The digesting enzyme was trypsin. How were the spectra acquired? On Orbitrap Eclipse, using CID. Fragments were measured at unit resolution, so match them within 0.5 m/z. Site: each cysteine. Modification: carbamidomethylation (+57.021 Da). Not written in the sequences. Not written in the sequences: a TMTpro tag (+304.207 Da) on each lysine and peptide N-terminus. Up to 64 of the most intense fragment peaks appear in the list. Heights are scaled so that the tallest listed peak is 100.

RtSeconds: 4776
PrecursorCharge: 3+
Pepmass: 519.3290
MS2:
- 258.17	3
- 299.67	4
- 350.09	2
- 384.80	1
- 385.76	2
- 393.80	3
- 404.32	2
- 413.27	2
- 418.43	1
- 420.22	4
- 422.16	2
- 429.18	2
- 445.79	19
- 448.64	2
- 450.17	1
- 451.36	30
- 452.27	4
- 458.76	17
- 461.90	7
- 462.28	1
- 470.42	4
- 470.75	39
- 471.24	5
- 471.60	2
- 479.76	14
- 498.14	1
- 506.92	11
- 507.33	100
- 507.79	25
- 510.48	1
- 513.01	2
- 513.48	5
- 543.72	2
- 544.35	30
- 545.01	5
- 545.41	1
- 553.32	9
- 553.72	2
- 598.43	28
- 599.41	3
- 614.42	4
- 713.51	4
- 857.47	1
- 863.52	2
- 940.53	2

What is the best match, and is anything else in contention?
1. LPVVGSTFK: 99%

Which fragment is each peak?
y1 +K at 451.36; y2 +F at 598.43; y2²⁺ at 299.67; y4²⁺ +ST at 393.80; b3 +LPV at 614.42; b4 +V at 713.51; b7²⁺ +GST at 479.76; b8²⁺ +F at 553.32; y5-H2O²⁺ at 413.27; b7-H2O²⁺ at 470.75; b8-H2O²⁺ at 544.35; y1+i at 452.27; y2+i at 599.41